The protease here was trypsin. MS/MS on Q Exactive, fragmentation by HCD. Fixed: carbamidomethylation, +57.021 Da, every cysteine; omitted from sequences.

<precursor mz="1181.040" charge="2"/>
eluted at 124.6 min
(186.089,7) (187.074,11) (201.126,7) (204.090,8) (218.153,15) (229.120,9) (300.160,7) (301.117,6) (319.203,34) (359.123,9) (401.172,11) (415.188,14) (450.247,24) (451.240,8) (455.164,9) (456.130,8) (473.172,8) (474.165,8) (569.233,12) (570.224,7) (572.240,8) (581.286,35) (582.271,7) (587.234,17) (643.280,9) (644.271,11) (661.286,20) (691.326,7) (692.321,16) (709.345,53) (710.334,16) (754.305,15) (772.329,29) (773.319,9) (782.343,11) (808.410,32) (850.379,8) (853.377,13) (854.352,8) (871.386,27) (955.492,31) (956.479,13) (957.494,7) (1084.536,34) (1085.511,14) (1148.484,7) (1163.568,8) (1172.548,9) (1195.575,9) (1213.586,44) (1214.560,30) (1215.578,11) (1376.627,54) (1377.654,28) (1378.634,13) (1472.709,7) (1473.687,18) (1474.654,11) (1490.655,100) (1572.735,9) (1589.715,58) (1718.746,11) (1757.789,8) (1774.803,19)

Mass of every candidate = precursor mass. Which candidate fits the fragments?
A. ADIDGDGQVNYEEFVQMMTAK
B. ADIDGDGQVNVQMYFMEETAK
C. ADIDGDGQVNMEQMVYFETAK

Which one? A, ADIDGDGQVNYEEFVQMMTAK. Matched fragment ions of the b and y series: 17 for A, 11 for B and 11 for C.

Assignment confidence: confident
What each peak is:
218.153  y2
319.203  y3
450.247  y4
581.286  y5
709.345  y6
808.410  y7
955.492  y8
1084.536  y9
1213.586  y10
1376.627  y11
1490.655  y12
1589.715  y13
1774.803  y15
187.074  b2
300.160  b3
415.188  b4
587.234  b6
644.271  b7
772.329  b8
871.386  b9
1148.484  b11
201.126  y2-NH3
691.326  y6-H2O
692.321  y6-NH3
1195.575  y10-H2O
1572.735  y13-NH3
850.379  y14-H2O++
1757.789  y15-NH3
569.233  b6-H2O
754.305  b8-H2O
853.377  b9-H2O
854.352  b9-NH3
186.089  int GQ
229.120  int DI
301.117  int DGQ
401.172  int DIDG